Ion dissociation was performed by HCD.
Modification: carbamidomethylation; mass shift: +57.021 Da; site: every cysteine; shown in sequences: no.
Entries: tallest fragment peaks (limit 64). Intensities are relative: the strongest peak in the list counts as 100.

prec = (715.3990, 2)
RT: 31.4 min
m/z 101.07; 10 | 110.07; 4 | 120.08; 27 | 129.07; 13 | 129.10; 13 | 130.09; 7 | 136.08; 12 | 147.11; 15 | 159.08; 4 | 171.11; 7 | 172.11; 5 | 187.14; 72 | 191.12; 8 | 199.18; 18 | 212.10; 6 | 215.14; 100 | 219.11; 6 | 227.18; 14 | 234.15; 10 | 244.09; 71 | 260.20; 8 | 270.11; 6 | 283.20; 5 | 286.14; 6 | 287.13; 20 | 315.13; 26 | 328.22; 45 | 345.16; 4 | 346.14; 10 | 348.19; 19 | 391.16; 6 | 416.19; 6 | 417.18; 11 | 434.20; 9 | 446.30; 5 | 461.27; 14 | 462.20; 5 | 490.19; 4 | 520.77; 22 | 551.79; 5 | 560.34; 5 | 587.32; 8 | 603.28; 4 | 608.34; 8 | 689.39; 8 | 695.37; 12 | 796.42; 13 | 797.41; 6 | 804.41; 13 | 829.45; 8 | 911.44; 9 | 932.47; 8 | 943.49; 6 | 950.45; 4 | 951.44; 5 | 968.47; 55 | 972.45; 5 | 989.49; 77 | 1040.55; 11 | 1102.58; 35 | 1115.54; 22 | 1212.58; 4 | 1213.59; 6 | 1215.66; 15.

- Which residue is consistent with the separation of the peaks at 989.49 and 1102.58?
  The observed gap, 113.09, agrees with the residue mass of leucine or isoleucine (L/I), 113.08.

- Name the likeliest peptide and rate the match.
  TLLLGQDENSVIK (confidence 99%)

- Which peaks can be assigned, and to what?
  {"imm. Q": 101.07, "y1-H2O": 129.10, "y1-NH3": 130.09, "y1": 147.11, "int(LG)": 171.11, "a2": 187.14, "int(LL-CO)": 199.18, "b2": 215.14, "int(LL)": 227.18, "int(QD)": 244.09, "y2": 260.20, "b3": 328.22, "y4": 446.30, "y10++": 551.79, "y5": 560.34, "y11++": 608.34, "y6": 689.39, "y7": 804.41, "y8": 932.47, "y9": 989.49, "y10": 1102.58, "y11": 1215.66}

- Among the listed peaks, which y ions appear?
  y1, y2, y4, y5, y6, y7, y8, y9, y10 and y11.

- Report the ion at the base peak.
  The identity of the m/z 215.14 peak is b2: the first 2 residues (TL), charge 1+.